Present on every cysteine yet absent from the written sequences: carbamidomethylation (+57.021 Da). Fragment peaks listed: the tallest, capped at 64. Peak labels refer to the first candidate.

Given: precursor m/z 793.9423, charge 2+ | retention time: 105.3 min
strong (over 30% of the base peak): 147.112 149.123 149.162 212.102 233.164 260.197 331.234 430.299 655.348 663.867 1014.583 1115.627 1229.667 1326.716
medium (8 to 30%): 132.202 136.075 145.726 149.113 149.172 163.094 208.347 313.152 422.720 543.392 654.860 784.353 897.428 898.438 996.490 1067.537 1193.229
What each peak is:
mz,ion
147.112,y_1
212.102,internal PN
233.164,a_2
260.197,y_2
313.152,internal PNT
331.234,y_3
430.299,y_4
543.392,y_5
654.860,y_12-H2O(2+)
655.348,y_12-NH3(2+)
663.867,y_12(2+)
1014.583,y_9
1115.627,y_10
1229.667,y_11
1326.716,y_12
Hits:
  FIPNTDDQIIVALK: secure, 99%
Formula: C73H119N17O22
Monoisotopic mass: 1585.8716 Da
Mass error: -1.0 ppm
From protein: Soluble calcium-activated nucleotidase 1 (CANT1, Q8WVQ1)
Location: 349-362

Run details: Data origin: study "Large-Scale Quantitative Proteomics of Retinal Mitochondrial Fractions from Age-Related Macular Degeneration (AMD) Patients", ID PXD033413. Derived from Homo sapiens. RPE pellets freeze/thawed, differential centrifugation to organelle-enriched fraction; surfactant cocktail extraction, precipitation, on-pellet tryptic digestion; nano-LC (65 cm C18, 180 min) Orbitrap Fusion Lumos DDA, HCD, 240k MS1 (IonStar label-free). Recorded for this sample: material: retinal pigment epithelium, organelle-enriched fraction; clinical group: no AMD (Minnesota Grading System stage 1). Proteolysis: trypsin. Spectrometer: Orbitrap Fusion Lumos.